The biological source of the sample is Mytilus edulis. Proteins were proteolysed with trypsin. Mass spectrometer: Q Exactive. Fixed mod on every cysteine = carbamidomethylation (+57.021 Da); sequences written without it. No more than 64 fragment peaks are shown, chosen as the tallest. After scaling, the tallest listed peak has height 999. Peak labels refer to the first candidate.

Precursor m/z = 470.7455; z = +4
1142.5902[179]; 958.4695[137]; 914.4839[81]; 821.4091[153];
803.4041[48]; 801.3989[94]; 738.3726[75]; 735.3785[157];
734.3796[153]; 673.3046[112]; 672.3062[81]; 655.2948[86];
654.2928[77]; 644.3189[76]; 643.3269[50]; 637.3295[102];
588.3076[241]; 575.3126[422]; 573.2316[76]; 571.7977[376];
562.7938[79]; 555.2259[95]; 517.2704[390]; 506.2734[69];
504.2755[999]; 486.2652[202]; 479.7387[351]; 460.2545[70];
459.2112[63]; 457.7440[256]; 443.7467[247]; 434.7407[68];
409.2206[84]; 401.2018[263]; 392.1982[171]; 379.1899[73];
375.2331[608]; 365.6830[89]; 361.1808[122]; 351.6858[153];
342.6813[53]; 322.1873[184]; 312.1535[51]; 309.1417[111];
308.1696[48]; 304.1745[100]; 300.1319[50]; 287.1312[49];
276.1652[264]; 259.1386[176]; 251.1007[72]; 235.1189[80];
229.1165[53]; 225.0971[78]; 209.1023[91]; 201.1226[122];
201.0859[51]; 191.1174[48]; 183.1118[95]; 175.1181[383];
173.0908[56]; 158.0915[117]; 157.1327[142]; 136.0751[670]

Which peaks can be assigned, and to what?
175.12 (y1 +R), 276.17 (y2 +T), 375.23 (y3 +V), 504.28 (y4 +E), 575.31 (y5 +A), 738.37 (y6 +Y), 322.19 (b3 +AIH), 409.22 (b4 +S), 506.27 (b5 +P), 643.33 (b6 +H), 801.40 (b8 +TG), 401.20 (b8++), 914.48 (b9 +I), 457.74 (b9++), 1142.59 (b11 +ID), 571.80 (b11++), 158.09 (y1-NH3), 259.14 (y2-NH3), 486.27 (y4-H2O), 361.18 (y6-NH3++), 304.17 (b3-H2O), 392.20 (b8-H2O++), 562.79 (b11-H2O++), 644.32 (b12-H2O++), 157.13 (a2), 173.09 (internal AE-CO), 183.11 (internal VT-H2O), 201.09 (internal AE), 201.12 (internal VT), 225.10 (internal HS), 229.12 (internal ID), 235.12 (internal PH), 459.21 (internal HSPH), 136.08 (immonium Y)

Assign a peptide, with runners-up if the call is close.
AIHSPHTGIIDYAEVTR (prob. 99%)

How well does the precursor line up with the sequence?
m/z (calc) = 470.7470; error = -3.1 ppm.